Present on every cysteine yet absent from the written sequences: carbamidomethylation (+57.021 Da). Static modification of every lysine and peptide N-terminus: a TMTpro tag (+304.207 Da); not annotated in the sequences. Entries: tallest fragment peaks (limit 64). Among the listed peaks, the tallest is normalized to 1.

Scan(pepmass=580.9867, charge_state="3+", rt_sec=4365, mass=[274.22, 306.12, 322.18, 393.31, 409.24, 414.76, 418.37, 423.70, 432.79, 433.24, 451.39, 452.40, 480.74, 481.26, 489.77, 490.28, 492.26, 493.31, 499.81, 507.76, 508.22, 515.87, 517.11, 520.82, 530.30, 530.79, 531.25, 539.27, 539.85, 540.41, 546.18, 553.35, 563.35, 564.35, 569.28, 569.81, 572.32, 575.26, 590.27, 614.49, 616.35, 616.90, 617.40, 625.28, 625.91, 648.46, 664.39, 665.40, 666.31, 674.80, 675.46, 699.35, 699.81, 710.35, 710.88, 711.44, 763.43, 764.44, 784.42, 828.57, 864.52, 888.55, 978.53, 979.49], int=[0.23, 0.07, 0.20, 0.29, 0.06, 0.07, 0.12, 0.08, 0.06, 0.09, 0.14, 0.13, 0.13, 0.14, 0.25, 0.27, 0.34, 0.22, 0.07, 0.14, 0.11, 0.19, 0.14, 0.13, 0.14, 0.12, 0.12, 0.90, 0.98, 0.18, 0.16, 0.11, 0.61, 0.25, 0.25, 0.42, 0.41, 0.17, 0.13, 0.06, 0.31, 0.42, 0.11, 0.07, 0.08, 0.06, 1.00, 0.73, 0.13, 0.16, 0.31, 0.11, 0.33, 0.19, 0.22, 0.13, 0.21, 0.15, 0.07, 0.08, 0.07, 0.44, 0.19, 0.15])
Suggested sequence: ITEDTNVTAVAFR (99%)
Modifications: only the fixed ones
Chemical formula: C70[13C]7H126N18[15N]2O25
Theoretical neutral mass: 1739.9379 Da
Error: +0.2 ppm
Intensity explained: 40%
Backbone bonds with an ion: 9 of 12
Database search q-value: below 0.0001
Measured neutral mass: 1739.938 Da
Assignments: 664.39 -> y6; 539.27 -> b7++; 563.35 -> y5; 492.26 -> y4; 616.35 -> b9-H2O++; 393.31 -> y3; 564.35 -> y5 13C; 489.77 -> y9++ or b6++; 710.88 -> b11++; 763.43 -> b4 or y7; 322.18 -> y2; 978.53 -> y9 or b6; 575.26 -> prec-H2O+++; 674.80 -> b10++; 530.30 -> b7-H2O++; 480.74 -> b6-H2O++ or y9-H2O++; 418.37 -> b1; 784.42 -> b12++; 864.52 -> b5; 625.28 -> b9++; 648.46 -> b3; 432.79 -> b5++

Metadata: Origin (species): Streptomyces formicae. Sample conditions: material: whole-cell biomass; medium: SFM agar; time: 5 days growth. Enzymatic digestion was performed using trypsin. Fragmentation was carried out by CID, with Orbitrap Eclipse as the instrument. Fragment tolerance: 0.5 m/z.